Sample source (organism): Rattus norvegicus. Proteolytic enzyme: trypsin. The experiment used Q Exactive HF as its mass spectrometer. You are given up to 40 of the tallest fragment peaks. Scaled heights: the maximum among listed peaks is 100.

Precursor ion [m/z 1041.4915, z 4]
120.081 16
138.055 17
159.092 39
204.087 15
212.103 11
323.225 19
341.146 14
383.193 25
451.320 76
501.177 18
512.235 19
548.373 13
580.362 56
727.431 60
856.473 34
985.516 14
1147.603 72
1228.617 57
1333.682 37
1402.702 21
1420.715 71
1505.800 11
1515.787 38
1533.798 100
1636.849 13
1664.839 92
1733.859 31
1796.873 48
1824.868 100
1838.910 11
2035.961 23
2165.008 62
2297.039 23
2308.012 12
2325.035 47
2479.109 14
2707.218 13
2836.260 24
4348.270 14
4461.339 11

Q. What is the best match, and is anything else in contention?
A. (tmtpro)-RVETNQDWSLMC(cam)PNEC(cam)PGLDEVWGEEFEK(tmtpro), probability 99%

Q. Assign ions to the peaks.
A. 120.08 = imm F, 159.09 = imm W, 212.10 = int(PN), 341.15 = int(PNE), 383.19 = int(PGLD), 451.32 = y1, 501.18 = int(C(cam)PNE), 512.24 = int(PGLDE), 580.36 = y2, 727.43 = y3, 856.47 = y4, 985.52 = y5, 1147.60 = b7, 1228.62 = y7, 1333.68 = b8, 1402.70 = b9-18, 1420.72 = b9, 1505.80 = a10, 1515.79 = b10-18, 1533.80 = b10, 1636.85 = a11, 1664.84 = b11, 1796.87 = a12, 1824.87 = b12, 1838.91 = y13, 2035.96 = b14, 2165.01 = b15, 2297.04 = a16, 2308.01 = b16-17, 2325.04 = b16, 2479.11 = b18, 2707.22 = b20, 2836.26 = b21

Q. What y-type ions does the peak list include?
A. y1, y2, y3, y4, y5, y7 and y13.

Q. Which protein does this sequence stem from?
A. Ribonucleoside-diphosphate reductase (Rrm1, A0A8I5Y915), residues 345 to 373.

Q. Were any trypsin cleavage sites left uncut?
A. 1 missed: after R1.